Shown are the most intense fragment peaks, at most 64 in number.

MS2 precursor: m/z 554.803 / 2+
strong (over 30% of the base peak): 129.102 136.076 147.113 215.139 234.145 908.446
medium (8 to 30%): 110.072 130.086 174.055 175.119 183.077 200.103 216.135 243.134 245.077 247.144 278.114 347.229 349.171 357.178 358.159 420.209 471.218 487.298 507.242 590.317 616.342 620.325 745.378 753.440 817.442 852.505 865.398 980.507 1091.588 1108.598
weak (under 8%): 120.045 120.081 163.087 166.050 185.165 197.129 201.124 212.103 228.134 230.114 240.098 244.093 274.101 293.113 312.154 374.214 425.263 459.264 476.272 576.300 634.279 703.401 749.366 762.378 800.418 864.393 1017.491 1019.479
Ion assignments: y1 at 147.113, y2 at 234.145, y3 at 347.229, y4 at 476.272, y5 at 590.317, y6 at 703.401, y7 at 817.442, y8 at 980.507, b6 at 762.378, y1-H2O at 129.102, y1-NH3 at 130.086, y2-H2O at 216.135, y7-NH3 at 800.418, precursor at 1108.598, internal LNE at 357.178, internal NLNE at 471.218, Imm-Y at 136.076
Call: KYNLNELSK
Confidence: 0.99
Other possibilities: nothing close
Mods: none | Elemental formula: C49H81N13O16 | Matched intensity: 42% | Backbone bonds with an ion: 8 of 8 | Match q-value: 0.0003 | Neutral mass: 1107.591 Da | Order not shown by the fragments: none

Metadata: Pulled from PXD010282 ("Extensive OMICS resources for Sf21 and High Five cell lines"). Species in the dataset: Spodoptera frugiperda and Trichoplusia ni. Sample details: strain: Sf21; material: cells; extract: tryptic peptides, high pH reversed-phase prefractionated; method: MaxQuant Andromeda peak list, HCD FTMS. Proteolysis was carried out with trypsin. Peaks come from MaxQuant's processed lists, in which most multiply charged fragments are given as 1+.